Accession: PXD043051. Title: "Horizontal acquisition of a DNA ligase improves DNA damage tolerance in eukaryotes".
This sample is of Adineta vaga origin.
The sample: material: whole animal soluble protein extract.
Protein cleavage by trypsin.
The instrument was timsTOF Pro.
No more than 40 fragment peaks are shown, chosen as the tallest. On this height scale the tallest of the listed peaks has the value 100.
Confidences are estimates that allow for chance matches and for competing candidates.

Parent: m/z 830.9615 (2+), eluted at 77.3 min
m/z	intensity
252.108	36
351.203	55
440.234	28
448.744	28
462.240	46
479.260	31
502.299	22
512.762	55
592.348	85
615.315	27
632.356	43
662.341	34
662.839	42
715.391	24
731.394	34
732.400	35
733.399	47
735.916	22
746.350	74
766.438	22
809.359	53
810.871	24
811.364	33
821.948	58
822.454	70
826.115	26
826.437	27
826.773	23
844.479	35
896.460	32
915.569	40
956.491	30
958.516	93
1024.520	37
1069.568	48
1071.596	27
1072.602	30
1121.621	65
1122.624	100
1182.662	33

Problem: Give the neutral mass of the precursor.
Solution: Neutral mass: 1659.908 Da; formula: (m/z − 1.00728) × 2.

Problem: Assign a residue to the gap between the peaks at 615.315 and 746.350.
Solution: The difference is 131.035, which corresponds to methionine (M), residue mass 131.040.

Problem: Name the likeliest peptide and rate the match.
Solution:
1. ERDTIMPLILQGFK | very high, 99%

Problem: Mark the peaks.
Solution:
592.35 → y(5)
746.35 → b(6)
822.45 → prec-NH3 2+
821.95 → prec-H2O 2+
351.20 → y(3)
1069.57 → b(9)
462.24 → y(4)-NH3
915.57 → y(8)
1182.66 → b(10)
479.26 → y(4)
956.49 → b(8)
615.32 → b(5)
766.44 → y(13) 2+

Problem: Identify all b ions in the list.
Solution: b5, b6, b8, b9 and b10.

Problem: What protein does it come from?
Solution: Selenide, water dikinase (EDS130_LOCUS8830, A0A813YBK9, Adineta ricciae), residues 123 to 136 (other genes whose proteins hold it: 11).